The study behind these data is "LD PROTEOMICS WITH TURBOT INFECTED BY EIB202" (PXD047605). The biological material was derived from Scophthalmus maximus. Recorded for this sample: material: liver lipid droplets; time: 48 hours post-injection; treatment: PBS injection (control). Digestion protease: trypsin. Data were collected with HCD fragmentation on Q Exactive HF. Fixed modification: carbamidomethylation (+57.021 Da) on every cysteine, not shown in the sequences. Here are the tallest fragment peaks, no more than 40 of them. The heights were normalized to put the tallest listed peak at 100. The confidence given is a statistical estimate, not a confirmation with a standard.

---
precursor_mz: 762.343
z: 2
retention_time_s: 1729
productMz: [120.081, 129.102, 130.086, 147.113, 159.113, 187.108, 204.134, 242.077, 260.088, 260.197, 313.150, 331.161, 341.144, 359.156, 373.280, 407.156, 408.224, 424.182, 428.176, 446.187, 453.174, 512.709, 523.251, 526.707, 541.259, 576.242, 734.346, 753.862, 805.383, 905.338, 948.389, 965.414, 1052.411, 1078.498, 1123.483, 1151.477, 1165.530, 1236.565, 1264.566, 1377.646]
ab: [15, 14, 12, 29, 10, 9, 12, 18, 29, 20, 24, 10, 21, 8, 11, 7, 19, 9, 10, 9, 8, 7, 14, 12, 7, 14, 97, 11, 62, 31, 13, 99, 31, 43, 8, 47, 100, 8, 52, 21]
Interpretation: GDSVSLCAPNDGFGK
Confidence: almost certain
PTMs: only the fixed ones | Monoisotopic mass: 1522.6722 Da | Bond coverage: 10 of 14 | Observed mass: 1522.671 Da
Interpreted peaks:
mz,ion
147.11,y1 +K
204.13,y2 +G
408.22,y4 +GF
523.25,y5 +D
734.35,y7 +PN
805.38,y8 +A
965.41,y9 +C
1078.50,y10 +L
1165.53,y11 +S
260.09,b3 +GDS
359.16,b4 +V
446.19,b5 +S
129.10,y1-H2O
130.09,y1-NH3
187.11,y2-NH3
948.39,y9-NH3
242.08,b3-H2O
341.14,b4-H2O
428.18,b5-H2O
541.26,b6-H2O
331.16,a4
120.08,immonium F
Likely also present: RTECENDFVLIK [z=2] - y2 260.20, y3 373.28, b7 905.34, b8 1052.41, b9 1151.48, b10 1264.57, b11 1377.65